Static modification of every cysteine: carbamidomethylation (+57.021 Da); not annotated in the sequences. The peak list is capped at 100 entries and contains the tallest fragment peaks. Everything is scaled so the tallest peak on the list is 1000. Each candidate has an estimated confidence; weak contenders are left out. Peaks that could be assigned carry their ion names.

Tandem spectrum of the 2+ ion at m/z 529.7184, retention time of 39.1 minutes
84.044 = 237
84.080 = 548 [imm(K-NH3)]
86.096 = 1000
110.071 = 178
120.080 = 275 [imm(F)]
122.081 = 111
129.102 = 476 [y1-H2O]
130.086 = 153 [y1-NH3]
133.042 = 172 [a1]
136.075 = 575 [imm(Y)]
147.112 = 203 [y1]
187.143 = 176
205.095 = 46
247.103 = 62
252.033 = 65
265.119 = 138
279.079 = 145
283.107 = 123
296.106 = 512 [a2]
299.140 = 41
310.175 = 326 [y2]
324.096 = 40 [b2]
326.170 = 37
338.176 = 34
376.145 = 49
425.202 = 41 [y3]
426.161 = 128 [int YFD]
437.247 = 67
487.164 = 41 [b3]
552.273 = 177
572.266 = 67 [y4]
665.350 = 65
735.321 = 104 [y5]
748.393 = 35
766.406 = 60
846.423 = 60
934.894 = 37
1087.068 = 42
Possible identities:
1. CYYFDYK	high
Modified residues: only the fixed ones
Chemical formula: C51H63N9O14S
Calculated mass: 1057.4215 Da
Order not shown by the fragments: C1-Y2

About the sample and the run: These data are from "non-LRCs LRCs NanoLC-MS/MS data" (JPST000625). Sample organism: Mus musculus. Proteome comparison of slowly dividing versus rapidly dividing embryonic neural progenitor cells from mouse lateral ganglionic eminence. H2B-GFP label retention after a single doxycycline pulse at E9.5 was used to sort CD133+CD24– progenitors at E17.5 into GFP++ (slowly dividing), GFP+ and GFP– (rapidly dividing) fractions. FACS-sorted CD133+CD24– neural progenitor cells by H2B-GFP intensity; proteins digested and analysed by nanoLC-MS/MS on a Q Exactive, two injections per sample. The sample: material: neural progenitor cells (CD133+CD24–), lateral ganglionic eminence; genotype: Tet-on H2B-GFP transgenic; treatment: doxycycline pulse at E9.5; time: embryonic day 17.5. Protein cleavage by trypsin. For these measurements the instrument was Q Exactive.